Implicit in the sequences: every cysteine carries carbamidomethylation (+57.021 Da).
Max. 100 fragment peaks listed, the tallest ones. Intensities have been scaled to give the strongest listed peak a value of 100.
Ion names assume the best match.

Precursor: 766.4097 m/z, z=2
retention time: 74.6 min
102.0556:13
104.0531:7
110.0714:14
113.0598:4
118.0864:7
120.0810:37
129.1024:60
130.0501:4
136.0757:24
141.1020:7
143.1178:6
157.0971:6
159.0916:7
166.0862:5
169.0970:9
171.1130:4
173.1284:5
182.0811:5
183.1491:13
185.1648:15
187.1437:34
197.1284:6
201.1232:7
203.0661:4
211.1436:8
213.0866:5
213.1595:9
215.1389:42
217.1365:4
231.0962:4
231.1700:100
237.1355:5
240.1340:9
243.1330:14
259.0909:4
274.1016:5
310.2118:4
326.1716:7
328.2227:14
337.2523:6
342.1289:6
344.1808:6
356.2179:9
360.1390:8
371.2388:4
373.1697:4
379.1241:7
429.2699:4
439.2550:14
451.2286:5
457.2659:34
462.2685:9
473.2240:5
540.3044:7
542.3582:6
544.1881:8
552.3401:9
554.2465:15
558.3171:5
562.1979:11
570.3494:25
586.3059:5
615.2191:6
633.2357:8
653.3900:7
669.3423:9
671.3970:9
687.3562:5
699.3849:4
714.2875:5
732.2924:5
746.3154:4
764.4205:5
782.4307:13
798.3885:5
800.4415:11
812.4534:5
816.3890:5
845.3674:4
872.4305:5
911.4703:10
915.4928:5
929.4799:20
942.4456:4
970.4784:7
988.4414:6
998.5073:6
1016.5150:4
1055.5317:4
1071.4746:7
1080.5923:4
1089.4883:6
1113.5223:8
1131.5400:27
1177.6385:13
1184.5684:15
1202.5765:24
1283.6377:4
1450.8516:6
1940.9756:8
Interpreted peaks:
y(1) +V: 118.0864
y(2) +L: 231.1700
b(2) +TL: 215.1389
b(3) +L: 328.2227
b(4) +E: 457.2659
b(5) +I: 570.3494
b(6) +T: 671.3970
b(7) +E: 800.4415
b(8) +E: 929.4799
b(9) +S: 1016.5150
b(10) +D: 1131.5400
b(11) +A: 1202.5765
y(2)-18: 213.1595
b(2)-18: 197.1284
b(3)-18: 310.2118
b(4)-18: 439.2550
b(5)-18: 552.3401
b(6)-18: 653.3900
b(7)-18: 782.4307
b(8)-18: 911.4703
b(9)-18: 998.5073
b(10)-18: 1113.5223
b(11)-18: 1184.5684
b(12)-18: 1283.6377
a(2): 187.1437
a(4): 429.2699
a(5): 542.3582
internal AV-28: 143.1178
internal AV: 171.1130
internal SD: 203.0661
internal TE-18: 213.0866
internal TE: 231.0962
internal LE: 243.1330
internal EE: 259.0909
internal SDA: 274.1016
internal EIT-18: 326.1716
internal TEE-18: 342.1289
internal EIT: 344.1808
internal LLE: 356.2179
internal TEE: 360.1390
internal SDAV: 373.1697
internal EITE: 473.2240
immonium E: 102.0556
Best match: TLLEITEESDAVLV, secure
PTMs: none; Elemental formula: C67H114N14O26; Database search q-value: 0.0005; Protein: Caveolae-associated protein 1 (Cavin1, O54724); Residues: 373-386; Organism: Mus musculus; Residues whose order the peaks leave open: T1-L2

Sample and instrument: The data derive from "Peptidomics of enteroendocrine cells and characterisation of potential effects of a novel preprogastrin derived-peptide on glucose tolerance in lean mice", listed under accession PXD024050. In terms of species, the sample is from Mus musculus. Note that the peptides were measured with no protease digestion. Acquisition was done on Q Exactive.